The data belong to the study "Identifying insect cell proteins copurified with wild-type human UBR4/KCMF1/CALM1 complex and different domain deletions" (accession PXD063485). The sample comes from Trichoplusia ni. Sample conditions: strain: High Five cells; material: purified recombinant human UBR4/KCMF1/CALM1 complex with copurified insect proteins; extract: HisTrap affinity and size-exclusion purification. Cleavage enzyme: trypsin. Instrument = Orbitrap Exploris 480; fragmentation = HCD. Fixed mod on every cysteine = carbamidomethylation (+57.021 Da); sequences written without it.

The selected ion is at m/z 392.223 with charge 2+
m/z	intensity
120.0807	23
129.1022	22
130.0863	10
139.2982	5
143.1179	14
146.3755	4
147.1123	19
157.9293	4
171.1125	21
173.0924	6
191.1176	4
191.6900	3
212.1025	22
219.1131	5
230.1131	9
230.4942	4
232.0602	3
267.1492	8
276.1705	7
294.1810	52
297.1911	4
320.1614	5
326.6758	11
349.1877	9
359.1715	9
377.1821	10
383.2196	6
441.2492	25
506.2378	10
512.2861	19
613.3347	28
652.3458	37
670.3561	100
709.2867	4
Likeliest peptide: LGTAFFK
Estimated confidence: near certain, 99%
Other possibilities: nothing close
PTMs: none | Elemental formula: C39H58N8O9 | Bond coverage: 6 of 6 | Organism: Trichoplusia ni | Neutral mass: 782.431 Da
What each peak is: 147.1123 [y1]; 294.1810 [y2]; 441.2492 [y3]; 512.2861 [y4]; 613.3347 [y5]; 670.3561 [y6]; 171.1125 [b2]; 129.1022 [y1-H2O]; 130.0863 [y1-NH3]; 276.1705 [y2-H2O]; 652.3458 [y6-H2O]; 326.6758 [y6-H2O^2]; 143.1179 [a2]; 383.2196 [precursor-H2O^2]; 173.0924 [internal-TA]; 191.1176 [internal-AF-CO]; 212.1025 [internal-GTA-H2O]; 219.1131 [internal-AF]; 230.1131 [internal-GTA]; 320.1614 [internal-TAF]; 377.1821 [internal-GTAF]; 120.0807 [imm(F)]